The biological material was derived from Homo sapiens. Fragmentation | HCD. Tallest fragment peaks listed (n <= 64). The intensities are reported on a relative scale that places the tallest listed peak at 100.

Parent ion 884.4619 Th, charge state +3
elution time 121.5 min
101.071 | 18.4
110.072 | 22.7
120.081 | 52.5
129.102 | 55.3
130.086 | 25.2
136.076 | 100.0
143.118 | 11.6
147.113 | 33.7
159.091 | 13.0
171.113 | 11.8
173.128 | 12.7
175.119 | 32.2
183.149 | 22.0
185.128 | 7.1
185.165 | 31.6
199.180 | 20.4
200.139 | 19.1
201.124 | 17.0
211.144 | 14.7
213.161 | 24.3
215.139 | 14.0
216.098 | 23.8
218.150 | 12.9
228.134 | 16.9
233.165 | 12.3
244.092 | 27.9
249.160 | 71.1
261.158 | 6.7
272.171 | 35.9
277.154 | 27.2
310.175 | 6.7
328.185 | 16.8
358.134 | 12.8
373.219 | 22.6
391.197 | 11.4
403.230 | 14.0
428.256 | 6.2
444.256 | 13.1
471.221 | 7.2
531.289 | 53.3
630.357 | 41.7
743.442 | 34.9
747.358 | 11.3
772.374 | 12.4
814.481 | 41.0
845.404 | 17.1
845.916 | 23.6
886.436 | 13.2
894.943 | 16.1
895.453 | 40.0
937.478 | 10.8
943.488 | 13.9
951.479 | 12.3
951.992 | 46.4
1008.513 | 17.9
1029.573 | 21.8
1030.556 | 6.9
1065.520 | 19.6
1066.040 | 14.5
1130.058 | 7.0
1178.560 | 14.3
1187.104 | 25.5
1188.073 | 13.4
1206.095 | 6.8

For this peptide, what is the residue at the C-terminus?
Arginine [R].

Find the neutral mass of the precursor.
Result 2650.364 Da; calc: (m/z − 1.00728) × 3.

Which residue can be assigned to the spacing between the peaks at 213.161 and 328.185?
The residue matching the gap of 115.024 is aspartate (D), residue mass 115.027.

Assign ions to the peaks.
immonium Q at 101.071; immonium W at 159.091; y1 at 175.119; a2 at 185.165; b2 at 213.161; y2 at 272.171; b3-18 at 310.175; b3 at 328.185; y3 at 373.219; y4 at 444.256; y5 at 531.289; y6 at 630.357; y7 at 743.442; y8 at 814.481; y10 at 1029.573

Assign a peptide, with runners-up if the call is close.
* VLDPPWDKELAAGTESQALVSATPR (0.99)

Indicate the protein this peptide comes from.
Kinetochore-associated protein NSL1 homolog (NSL1, Q96IY1), residues 9 to 33.

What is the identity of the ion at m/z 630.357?
m/z 630.357 is identified as y6, representing the last 6 residues (VSATPR), charge 1+.

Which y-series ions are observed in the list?
y1, y2, y3, y4, y5, y6, y7, y8 and y10.